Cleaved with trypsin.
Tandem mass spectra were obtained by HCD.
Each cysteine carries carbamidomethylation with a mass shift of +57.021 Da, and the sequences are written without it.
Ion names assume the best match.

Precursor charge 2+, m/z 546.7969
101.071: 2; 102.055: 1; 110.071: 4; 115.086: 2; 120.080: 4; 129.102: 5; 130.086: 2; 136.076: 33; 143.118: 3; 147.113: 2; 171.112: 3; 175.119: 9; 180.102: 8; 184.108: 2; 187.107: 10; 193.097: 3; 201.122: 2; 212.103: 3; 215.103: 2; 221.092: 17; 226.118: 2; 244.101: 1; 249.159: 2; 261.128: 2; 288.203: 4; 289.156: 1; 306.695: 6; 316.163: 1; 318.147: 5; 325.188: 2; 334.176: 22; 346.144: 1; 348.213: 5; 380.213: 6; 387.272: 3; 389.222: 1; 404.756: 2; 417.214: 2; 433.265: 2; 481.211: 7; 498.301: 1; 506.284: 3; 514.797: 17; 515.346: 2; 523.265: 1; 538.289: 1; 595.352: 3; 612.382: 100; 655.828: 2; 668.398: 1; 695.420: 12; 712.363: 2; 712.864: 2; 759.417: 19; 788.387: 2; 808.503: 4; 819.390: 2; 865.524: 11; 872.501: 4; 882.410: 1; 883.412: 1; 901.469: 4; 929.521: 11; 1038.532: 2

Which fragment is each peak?
mz,ion
101.071,Q immonium
136.076,Y immonium
143.118,int GL-CO
171.112,int GL
175.119,y1
193.097,a2
221.092,b2
226.118,int PQ
261.128,int LM[Oxidation]
288.203,y2
306.695,y5++
316.163,b3-H2O
318.147,int GLM[Oxidation]
325.188,int PQV
334.176,b3
348.213,y6-CH4SO++
380.213,y6++
387.272,y3
417.214,b4-CH4SO
481.211,b4
498.301,y4-NH3
514.797,p-CH4SO++
538.289,p-NH3++
595.352,y5-NH3
612.382,y5
695.420,y6-CH4SO
759.417,y6
808.503,y7-CH4SO
865.524,y8-CH4SO
872.501,y7
929.521,y8

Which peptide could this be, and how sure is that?
  YGLM[Oxidation]PQVLR	very high

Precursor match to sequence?
The expected m/z is 546.7972, making the error -0.5 ppm.

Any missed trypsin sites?
Zero.

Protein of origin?
Stabilin-2 (STAB2, Q8WWQ8), residues 1652 to 1660.

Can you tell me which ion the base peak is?
m/z 612.382: y5, the last 5 residues (PQVLR), charge 1+.